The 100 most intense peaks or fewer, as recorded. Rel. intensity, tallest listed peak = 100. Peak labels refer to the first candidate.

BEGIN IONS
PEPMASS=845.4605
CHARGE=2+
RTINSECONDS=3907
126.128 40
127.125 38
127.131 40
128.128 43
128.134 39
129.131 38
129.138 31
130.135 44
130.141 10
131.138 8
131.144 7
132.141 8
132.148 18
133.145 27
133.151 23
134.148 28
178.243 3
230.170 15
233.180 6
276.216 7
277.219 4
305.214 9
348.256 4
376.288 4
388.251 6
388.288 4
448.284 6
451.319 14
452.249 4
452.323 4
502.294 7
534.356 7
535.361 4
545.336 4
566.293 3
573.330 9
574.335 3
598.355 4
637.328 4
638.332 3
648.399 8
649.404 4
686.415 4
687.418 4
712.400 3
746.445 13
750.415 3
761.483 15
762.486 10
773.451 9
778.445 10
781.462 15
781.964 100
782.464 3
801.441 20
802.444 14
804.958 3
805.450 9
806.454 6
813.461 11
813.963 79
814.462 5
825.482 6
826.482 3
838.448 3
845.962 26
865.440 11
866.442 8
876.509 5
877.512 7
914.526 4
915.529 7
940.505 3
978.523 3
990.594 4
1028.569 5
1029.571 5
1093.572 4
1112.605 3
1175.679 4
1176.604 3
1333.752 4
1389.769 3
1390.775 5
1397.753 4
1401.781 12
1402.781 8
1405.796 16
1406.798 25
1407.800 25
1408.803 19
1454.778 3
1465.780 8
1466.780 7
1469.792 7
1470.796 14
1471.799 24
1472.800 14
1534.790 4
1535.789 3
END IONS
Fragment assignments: 451.319 y1; 598.355 y2; 712.400 y3; 825.482 y4; 940.505 y5; 452.249 b1; 566.293 b2; 637.328 b3; 750.415 b4; 865.440 b5; 978.523 b6; 534.356 y2-64; 648.399 y3-64; 761.483 y4-64; 876.509 y5-64; 502.294 b2-64; 573.330 b3-64; 686.415 b4-64; 801.441 b5-64; 914.526 b6-64; 1028.569 b7-64; 813.461 prec-64^2; 305.214 cleaved tag; 126.128 reporter; 127.125 reporter; 127.131 reporter; 128.128 reporter; 128.134 reporter; 129.131 reporter; 129.138 reporter; 130.135 reporter; 130.141 reporter; 131.138 reporter; 131.144 reporter; 132.141 reporter; 132.148 reporter; 133.145 reporter; 133.151 reporter; 134.148 reporter; 452.323 y1+i; 535.361 y2-64+i; 574.335 b3-64+i; 638.332 b3+i; 649.404 y3-64+i; 762.486 y4-64+i; 802.444 b5-64+i; 826.482 y4+i; 866.442 b5+i; 1029.571 b7-64+i
Best candidate: [TMTpro]-M[Oxidation]NALDLNM[Oxidation]K[TMTpro] (fairly high)
Calculated monoisotopic mass: 1688.9087 Da
Precursor error: -1.3 ppm
Cleavages seen: 8 of 8
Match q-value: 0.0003
Neutral mass: 1688.906 Da

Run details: The sample originates from Homo sapiens. Conditions of this sample: strain: GSC456; material: glioblastoma stem cells; health: glioblastoma; fraction: 04. Digestion protease: trypsin. The instrument was Orbitrap Fusion Lumos, and the fragmentation method was HCD.